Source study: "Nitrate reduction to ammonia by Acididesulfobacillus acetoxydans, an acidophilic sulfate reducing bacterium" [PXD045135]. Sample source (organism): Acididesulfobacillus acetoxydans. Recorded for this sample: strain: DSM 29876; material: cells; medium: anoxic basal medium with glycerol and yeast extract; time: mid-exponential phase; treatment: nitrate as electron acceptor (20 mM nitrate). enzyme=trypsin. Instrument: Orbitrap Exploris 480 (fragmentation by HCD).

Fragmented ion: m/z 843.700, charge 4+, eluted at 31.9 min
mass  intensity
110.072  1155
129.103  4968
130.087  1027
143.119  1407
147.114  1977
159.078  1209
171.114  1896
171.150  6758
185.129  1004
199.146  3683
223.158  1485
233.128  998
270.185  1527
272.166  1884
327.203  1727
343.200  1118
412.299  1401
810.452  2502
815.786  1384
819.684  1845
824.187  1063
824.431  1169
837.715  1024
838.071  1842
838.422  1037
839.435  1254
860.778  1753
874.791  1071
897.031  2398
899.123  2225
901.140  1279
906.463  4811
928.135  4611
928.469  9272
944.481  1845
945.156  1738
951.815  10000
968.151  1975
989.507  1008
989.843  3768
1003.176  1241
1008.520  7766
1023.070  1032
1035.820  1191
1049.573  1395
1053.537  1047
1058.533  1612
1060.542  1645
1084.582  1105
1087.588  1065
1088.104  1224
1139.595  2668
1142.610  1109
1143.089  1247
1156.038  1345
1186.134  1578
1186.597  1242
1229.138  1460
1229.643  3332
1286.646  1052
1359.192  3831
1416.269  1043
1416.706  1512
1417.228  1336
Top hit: VVSALANPYSSADFSKDPVGTGPFKFVEWKK - 90%
Modified residues: none
Monoisotopic mass: 3370.7238 Da
Cleavages seen: 8 of 30
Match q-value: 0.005
Residues whose order the peaks leave open: S3-L5, P8-Y9, S10-D17, P18-V27, E28-K30
Peak identities: [(928.469, "b27 3+ isotope"), (171.150, "a2"), (129.103, "y1-H2O"), (906.463, "y24 3+"), (928.135, "b27 3+"), (1359.192, "y24 2+"), (199.146, "b2"), (1229.643, "y22 2+ isotope"), (810.452, "y14 2+"), (147.114, "y1"), (968.151, "y26 3+"), (944.481, "y25 3+"), (1058.533, "y29 3+"), (1229.138, "y22 2+"), (839.435, "precursor-NH3 4+"), (343.200, "internal-SALA"), (1142.610, "b12-H2O"), (130.087, "y1-NH3")]